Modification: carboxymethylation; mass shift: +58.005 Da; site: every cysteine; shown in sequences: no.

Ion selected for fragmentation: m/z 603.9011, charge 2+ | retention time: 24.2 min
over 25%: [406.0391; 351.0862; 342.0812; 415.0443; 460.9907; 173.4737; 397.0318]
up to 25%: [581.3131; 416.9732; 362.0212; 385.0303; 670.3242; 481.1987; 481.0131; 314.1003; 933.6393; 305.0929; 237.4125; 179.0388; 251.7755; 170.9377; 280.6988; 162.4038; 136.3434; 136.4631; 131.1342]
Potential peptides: not identified

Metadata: The biological material was derived from Rattus norvegicus. Proteolysis was carried out with trypsin. MS used: Orbitrap Fusion.